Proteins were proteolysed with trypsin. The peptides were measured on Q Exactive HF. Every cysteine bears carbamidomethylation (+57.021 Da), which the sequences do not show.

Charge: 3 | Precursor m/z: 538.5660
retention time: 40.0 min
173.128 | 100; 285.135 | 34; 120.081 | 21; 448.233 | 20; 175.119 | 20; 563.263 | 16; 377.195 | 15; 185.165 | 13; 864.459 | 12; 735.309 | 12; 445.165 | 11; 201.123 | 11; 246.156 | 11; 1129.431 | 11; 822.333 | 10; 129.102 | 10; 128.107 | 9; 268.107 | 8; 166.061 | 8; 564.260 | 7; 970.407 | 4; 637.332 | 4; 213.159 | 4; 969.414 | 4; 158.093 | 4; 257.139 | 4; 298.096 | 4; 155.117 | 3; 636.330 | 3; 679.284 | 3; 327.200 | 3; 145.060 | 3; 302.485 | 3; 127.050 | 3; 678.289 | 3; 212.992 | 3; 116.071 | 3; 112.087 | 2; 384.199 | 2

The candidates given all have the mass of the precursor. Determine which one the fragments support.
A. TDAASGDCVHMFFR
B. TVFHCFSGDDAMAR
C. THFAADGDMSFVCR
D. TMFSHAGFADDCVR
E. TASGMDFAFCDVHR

Selected: B, TVFHCFSGDDAMAR.

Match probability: 98%
Explained peaks:
immonium R-NH3	112.087
immonium F	120.081
int(SG-H2O)	127.050
int(SG)	145.060
y1-NH3	158.093
a2	173.128
y1	175.119
b2	201.123
y2	246.156
int(FH-CO)	257.139
int(FH)	285.135
int(HC)	298.096
y3	377.195
int(VFH)	384.199
int(FHC)	445.165
y4	448.233
y5	563.263
y6	678.289
y7	735.309
y8	822.333
y9	969.414
y10	1129.431